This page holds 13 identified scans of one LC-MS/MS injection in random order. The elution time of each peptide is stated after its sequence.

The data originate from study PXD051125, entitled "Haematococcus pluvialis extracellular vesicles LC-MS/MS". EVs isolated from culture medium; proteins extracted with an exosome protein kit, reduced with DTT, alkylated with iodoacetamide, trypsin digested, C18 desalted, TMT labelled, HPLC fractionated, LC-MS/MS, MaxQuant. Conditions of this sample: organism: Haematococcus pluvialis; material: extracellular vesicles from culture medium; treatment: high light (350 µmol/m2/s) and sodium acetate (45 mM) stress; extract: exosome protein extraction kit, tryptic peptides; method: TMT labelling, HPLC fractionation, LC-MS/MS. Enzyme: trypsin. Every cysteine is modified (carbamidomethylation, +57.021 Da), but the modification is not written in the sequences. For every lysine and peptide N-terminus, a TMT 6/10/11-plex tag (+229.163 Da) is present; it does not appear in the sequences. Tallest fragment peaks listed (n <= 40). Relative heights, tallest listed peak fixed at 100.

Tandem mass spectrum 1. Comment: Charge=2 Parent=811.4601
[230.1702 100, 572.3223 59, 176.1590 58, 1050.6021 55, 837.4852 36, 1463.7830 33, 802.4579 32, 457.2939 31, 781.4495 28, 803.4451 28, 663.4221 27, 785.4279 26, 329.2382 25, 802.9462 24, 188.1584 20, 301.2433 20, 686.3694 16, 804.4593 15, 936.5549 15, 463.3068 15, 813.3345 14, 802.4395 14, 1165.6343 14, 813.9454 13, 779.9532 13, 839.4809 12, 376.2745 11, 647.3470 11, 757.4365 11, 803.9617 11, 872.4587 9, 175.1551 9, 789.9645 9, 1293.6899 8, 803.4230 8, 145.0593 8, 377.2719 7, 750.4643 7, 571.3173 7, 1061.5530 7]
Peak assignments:
| m/z | ion |
|---|---|
| 230.1702 | tag ion |
| 301.2433 | a1 |
| 329.2382 | b1 |
| 376.2745 | y1 |
| 457.2939 | b2 |
| 463.3068 | y2 |
| 572.3223 | b3 |
| 647.3470 | y10^2 |
| 663.4221 | y4 |
| 686.3694 | b4 |
| 750.4643 | y5 |
| 757.4365 | a5 |
| 785.4279 | b5 |
| 802.4579 | parent-18^2 |
| 802.9462 | parent-17^2 |
| 803.4451 | parent-17^2 isotope |
| 837.4852 | y6 |
| 872.4587 | b6 |
| 936.5549 | y7 |
| 1050.6021 | y8 |
| 1165.6343 | y9 |
| 1293.6899 | y10 |
First choice: VQDNVSSTVSK
Chance of being right: 99%
RT (min): 21.8

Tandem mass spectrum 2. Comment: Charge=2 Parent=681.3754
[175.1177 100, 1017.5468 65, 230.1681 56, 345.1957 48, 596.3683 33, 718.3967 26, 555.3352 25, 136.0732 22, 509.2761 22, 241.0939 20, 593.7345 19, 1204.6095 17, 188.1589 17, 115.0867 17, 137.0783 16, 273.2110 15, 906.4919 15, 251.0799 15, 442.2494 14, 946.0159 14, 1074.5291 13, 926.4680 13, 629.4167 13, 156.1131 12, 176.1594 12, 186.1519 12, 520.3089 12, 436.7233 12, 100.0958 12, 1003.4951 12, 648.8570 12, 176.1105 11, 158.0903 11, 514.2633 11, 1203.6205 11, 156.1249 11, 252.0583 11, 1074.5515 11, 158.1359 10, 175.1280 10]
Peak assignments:
| m/z | ion |
|---|---|
| 136.0732 | imm. Y |
| 158.0903 | y1-17 |
| 175.1177 | y1 |
| 230.1681 | tag ion |
| 345.1957 | b1 |
| 442.2494 | b2 |
| 509.2761 | y9^2 |
| 555.3352 | b3 |
| 718.3967 | b4 |
| 1003.4951 | b7 |
| 1017.5468 | y9 |
| 1074.5515 | b8 |
First choice: DPLYNGNAIR
Chance of being right: 99%
RT (min): 26.4

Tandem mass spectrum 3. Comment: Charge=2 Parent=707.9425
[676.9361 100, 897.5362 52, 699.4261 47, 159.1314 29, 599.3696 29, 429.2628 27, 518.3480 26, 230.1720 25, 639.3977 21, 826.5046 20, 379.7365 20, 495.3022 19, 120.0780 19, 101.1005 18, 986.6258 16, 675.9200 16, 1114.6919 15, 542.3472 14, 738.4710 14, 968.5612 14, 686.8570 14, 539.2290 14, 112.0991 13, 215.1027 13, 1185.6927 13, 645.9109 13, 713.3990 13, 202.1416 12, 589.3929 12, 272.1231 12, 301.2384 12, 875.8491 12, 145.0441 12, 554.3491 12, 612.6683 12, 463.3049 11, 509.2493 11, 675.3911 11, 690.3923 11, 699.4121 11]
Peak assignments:
| m/z | ion |
|---|---|
| 230.1720 | tag ion |
| 429.2628 | b2 |
| 518.3480 | y3 |
| 542.3472 | b3 |
| 589.3929 | y4 |
| 599.3696 | b4 |
| 699.4261 | parent-17^2 |
| 826.5046 | b6 |
| 897.5362 | b7 |
| 968.5612 | b8 |
| 986.6258 | y8 |
| 1114.6919 | y9 |
First choice: AQLGNIAAAK
Chance of being right: 99%
RT (min): 30.1

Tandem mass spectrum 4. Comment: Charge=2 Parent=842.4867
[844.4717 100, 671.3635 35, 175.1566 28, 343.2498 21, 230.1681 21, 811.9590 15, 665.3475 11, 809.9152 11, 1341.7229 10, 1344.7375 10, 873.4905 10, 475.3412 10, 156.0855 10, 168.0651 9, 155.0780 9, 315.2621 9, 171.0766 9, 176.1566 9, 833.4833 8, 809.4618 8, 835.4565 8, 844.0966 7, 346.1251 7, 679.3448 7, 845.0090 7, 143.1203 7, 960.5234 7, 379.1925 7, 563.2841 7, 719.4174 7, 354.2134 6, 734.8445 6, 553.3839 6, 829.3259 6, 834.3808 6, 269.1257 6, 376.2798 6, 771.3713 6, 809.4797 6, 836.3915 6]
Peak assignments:
| m/z | ion |
|---|---|
| 269.1257 | int PGN |
| 315.2621 | a1 |
| 343.2498 | b1 |
| 376.2798 | y1 |
| 475.3412 | y2 |
| 671.3635 | y11^2 |
| 719.4174 | y4 |
| 833.4833 | parent-18^2 |
| 873.4905 | y6 |
| 960.5234 | y7 |
| 1341.7229 | y11 |
First choice: IPGNISGPEDVK
Chance of being right: 99%
RT (min): 33.8

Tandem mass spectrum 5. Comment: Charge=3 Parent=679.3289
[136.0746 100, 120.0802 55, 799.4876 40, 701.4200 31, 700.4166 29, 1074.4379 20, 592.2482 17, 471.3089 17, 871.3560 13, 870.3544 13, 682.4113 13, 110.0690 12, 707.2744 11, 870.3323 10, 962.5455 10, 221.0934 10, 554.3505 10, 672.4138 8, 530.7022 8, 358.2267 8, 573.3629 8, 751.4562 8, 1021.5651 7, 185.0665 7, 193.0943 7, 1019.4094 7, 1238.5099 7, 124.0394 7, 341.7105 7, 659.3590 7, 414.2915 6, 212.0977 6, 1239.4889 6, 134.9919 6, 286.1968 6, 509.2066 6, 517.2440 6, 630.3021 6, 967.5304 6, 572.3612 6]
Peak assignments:
| m/z | ion |
|---|---|
| 120.0802 | imm. F |
| 136.0746 | imm. Y |
| 193.0943 | int YG-28 |
| 221.0934 | int YG |
| 358.2267 | b1 |
| 471.3089 | b2 |
| 509.2066 | y7^2 |
| 554.3505 | b3-18 |
| 572.3612 | b3 |
| 592.2482 | y4 |
| 682.4113 | b4-18 |
| 700.4166 | b4 |
| 707.2744 | y5 |
| 799.4876 | b5 |
| 870.3323 | y6 |
| 962.5455 | b6 |
First choice: QITQVYGFYDECQR
Chance of being right: 99%
RT (min): 37.0

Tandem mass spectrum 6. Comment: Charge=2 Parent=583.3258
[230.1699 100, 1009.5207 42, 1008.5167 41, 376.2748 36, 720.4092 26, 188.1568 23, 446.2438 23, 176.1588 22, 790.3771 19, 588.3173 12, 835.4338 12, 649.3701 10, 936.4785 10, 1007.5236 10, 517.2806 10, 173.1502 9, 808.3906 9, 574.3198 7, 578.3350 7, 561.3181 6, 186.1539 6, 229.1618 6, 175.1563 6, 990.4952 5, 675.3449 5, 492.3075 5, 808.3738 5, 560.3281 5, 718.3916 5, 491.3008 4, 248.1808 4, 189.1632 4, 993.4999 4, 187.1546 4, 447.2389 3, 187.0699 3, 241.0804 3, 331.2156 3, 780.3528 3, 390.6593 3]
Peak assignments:
| m/z | ion |
|---|---|
| 230.1699 | tag ion |
| 331.2156 | b1 |
| 376.2748 | y1 |
| 446.2438 | b2 |
| 491.3008 | y2 |
| 517.2806 | b3 |
| 560.3281 | y3-18 |
| 574.3198 | parent-18^2 |
| 578.3350 | y3 |
| 588.3173 | b4 |
| 649.3701 | y4 |
| 675.3449 | b5 |
| 720.4092 | y5 |
| 790.3771 | b6 |
| 835.4338 | y6 |
First choice: TDAASDK
Chance of being right: 99%
RT (min): 10.8

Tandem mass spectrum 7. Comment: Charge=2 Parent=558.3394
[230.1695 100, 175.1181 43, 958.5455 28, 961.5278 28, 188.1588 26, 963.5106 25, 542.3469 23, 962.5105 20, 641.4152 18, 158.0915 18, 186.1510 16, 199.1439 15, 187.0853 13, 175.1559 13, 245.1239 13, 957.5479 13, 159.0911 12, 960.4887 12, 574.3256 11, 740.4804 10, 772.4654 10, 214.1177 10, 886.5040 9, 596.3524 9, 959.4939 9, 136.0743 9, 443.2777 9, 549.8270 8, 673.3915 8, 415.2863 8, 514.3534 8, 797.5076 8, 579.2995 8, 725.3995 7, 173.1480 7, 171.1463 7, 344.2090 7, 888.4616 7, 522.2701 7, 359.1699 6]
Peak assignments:
| m/z | ion |
|---|---|
| 158.0915 | y1-17 |
| 175.1181 | y1 |
| 214.1177 | int VGG |
| 230.1695 | tag ion |
| 245.1239 | y2-17 |
| 344.2090 | b1 |
| 359.1699 | y4-17 |
| 415.2863 | a2 |
| 443.2777 | b2 |
| 514.3534 | a3 |
| 542.3469 | b3 |
| 549.8270 | parent-17^2 |
| 574.3256 | y6 |
| 641.4152 | b4 |
| 673.3915 | y7 |
| 740.4804 | b5 |
| 772.4654 | y8 |
| 797.5076 | b6 |
First choice: NVVVVGGSR
Chance of being right: 99%
RT (min): 20.2

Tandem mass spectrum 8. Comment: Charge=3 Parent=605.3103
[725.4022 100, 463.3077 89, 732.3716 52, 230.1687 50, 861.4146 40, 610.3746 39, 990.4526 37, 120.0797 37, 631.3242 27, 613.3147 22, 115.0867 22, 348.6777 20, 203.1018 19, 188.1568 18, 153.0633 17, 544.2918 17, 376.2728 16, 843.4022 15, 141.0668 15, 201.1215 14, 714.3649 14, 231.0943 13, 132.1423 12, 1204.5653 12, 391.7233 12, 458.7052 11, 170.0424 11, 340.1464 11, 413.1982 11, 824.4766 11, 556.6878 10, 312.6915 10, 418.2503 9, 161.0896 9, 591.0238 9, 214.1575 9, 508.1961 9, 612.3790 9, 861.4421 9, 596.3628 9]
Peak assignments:
| m/z | ion |
|---|---|
| 120.0797 | imm. F |
| 230.1687 | tag ion |
| 376.2728 | y1 |
| 463.3077 | y2 |
| 544.2918 | b4 |
| 610.3746 | y3 |
| 613.3147 | b5-18 |
| 631.3242 | b5 |
| 714.3649 | b6-18 |
| 725.4022 | y4 |
| 732.3716 | b6 |
| 824.4766 | y5 |
| 843.4022 | b7-18 |
| 861.4146 | b7 |
| 990.4526 | b8 |
First choice: EGAGSTEEVDFSK
Chance of being right: 99%
RT (min): 27.1

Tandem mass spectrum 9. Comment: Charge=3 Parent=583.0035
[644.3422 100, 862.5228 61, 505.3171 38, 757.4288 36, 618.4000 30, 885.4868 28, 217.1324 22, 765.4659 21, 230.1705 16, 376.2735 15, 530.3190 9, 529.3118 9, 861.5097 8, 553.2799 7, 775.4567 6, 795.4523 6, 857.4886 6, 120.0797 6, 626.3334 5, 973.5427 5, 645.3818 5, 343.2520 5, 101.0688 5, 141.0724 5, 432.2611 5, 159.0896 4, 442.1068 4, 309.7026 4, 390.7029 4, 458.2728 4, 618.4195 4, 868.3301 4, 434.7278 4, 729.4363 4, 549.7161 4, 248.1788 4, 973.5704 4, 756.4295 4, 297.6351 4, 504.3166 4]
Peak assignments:
| m/z | ion |
|---|---|
| 101.0688 | imm. Q |
| 120.0797 | imm. F |
| 230.1705 | tag ion |
| 309.7026 | y3^2 |
| 343.2520 | b1 |
| 376.2735 | y1 |
| 458.2728 | b2 |
| 505.3171 | y2 |
| 529.3118 | b3 |
| 618.4000 | y3 |
| 626.3334 | b4-18 |
| 644.3422 | b4 |
| 757.4288 | b5 |
| 765.4659 | y4 |
| 857.4886 | a6 |
| 862.5228 | y5 |
| 885.4868 | b6 |
| 973.5427 | y6-17 |
First choice: IDADLQPFIEK
Chance of being right: 99%
RT (min): 48.4

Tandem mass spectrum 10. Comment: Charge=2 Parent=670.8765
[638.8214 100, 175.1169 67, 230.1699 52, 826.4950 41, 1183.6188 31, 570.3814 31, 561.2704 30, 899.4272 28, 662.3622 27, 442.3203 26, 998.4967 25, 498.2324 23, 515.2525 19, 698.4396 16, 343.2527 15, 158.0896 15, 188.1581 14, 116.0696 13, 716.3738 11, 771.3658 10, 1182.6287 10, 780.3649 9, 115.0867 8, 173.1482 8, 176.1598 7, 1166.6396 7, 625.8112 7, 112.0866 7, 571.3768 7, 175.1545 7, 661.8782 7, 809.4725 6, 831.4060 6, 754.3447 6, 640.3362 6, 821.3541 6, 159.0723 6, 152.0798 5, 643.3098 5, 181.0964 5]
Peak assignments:
| m/z | ion |
|---|---|
| 112.0866 | imm. R-17 |
| 158.0896 | y1-17 |
| 175.1169 | y1 |
| 230.1699 | tag ion |
| 343.2527 | b1 |
| 442.3203 | b2 |
| 498.2324 | y5-17 |
| 515.2525 | y5 |
| 570.3814 | b3 |
| 643.3098 | y6 |
| 661.8782 | parent-18^2 |
| 662.3622 | parent-17^2 |
| 698.4396 | b4 |
| 754.3447 | y7-17 |
| 771.3658 | y7 |
| 809.4725 | b5-17 |
| 826.4950 | b5 |
| 899.4272 | y8 |
| 998.4967 | y9 |
| 1166.6396 | b9 |
First choice: LVQQQPGGER
Chance of being right: 99%
RT (min): 15.9

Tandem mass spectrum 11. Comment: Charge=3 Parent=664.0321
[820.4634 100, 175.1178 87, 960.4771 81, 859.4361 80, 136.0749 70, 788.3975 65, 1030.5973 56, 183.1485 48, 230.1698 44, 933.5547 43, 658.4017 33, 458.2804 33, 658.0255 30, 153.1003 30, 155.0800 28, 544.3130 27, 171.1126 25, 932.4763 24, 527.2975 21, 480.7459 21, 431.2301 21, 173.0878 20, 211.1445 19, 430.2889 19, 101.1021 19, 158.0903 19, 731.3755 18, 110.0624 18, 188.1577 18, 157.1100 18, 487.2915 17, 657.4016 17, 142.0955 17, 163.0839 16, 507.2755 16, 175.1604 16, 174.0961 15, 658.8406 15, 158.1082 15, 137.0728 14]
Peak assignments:
| m/z | ion |
|---|---|
| 136.0749 | imm. Y |
| 158.0903 | y1-17 |
| 175.1178 | y1 |
| 183.1485 | int PL-28 |
| 211.1445 | int PL |
| 230.1698 | tag ion |
| 430.2889 | a2 |
| 431.2301 | y3 |
| 458.2804 | b2 |
| 487.2915 | int PLYI |
| 527.2975 | b3-18 |
| 544.3130 | y4 |
| 657.4016 | y5 |
| 658.0255 | parent-18^3 |
| 731.3755 | b5 |
| 788.3975 | b6 |
| 820.4634 | y6 |
| 859.4361 | b7 |
| 933.5547 | y7 |
| 960.4771 | b8 |
| 1030.5973 | y8 |
First choice: VESEGGATPLYIIQQR
Chance of being right: 99%
RT (min): 40.4

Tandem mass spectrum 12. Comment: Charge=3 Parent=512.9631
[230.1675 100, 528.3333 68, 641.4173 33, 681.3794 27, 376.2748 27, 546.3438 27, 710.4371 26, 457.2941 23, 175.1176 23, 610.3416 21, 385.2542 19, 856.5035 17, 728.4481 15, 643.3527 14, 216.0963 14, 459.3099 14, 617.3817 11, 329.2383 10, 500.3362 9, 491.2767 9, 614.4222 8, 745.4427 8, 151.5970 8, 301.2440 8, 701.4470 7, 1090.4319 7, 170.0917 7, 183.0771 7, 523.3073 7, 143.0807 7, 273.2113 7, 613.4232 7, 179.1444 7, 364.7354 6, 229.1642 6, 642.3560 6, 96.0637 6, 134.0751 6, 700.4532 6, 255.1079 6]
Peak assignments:
| m/z | ion |
|---|---|
| 216.0963 | int SQ |
| 230.1675 | tag ion |
| 301.2440 | a1 |
| 329.2383 | b1 |
| 376.2748 | y1 |
| 457.2941 | b2 |
| 459.3099 | y2-64 |
| 500.3362 | a3 |
| 523.3073 | y2 |
| 528.3333 | b3 |
| 546.3438 | y3-64 |
| 610.3416 | y3 |
| 613.4232 | a4 |
| 617.3817 | y4-64 |
| 641.4173 | b4 |
| 681.3794 | y4 |
| 700.4532 | a5 |
| 710.4371 | b5-18 |
| 728.4481 | b5 |
| 745.4427 | y5-64 |
| 856.5035 | b6 |
First choice: VQALSQASM[Oxidation]K
Chance of being right: 99%
RT (min): 25.6

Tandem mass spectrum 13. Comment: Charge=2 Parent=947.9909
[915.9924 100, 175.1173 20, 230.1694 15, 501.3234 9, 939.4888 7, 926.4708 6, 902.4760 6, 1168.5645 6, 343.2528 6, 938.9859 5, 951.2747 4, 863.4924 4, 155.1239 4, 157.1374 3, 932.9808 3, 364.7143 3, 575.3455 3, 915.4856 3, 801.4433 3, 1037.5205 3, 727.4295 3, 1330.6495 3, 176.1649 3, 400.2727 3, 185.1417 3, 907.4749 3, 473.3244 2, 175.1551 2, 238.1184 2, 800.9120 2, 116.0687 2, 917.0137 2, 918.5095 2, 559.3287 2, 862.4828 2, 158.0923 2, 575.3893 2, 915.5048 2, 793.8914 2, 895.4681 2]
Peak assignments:
| m/z | ion |
|---|---|
| 158.0923 | y1-17 |
| 175.1173 | y1 |
| 230.1694 | tag ion |
| 343.2528 | b1 |
| 400.2727 | b2 |
| 473.3244 | a3 |
| 501.3234 | b3 |
| 575.3455 | y5 |
| 727.4295 | b5 |
| 801.4433 | y7 |
| 915.9924 | parent-64^2 |
| 938.9859 | parent-18^2 |
| 939.4888 | parent-17^2 |
| 1037.5205 | b7 |
| 1168.5645 | y10 |
| 1330.6495 | y12-64 |
First choice: IGTPEYM[Oxidation]GPELISSR
Chance of being right: 99%
RT (min): 37.2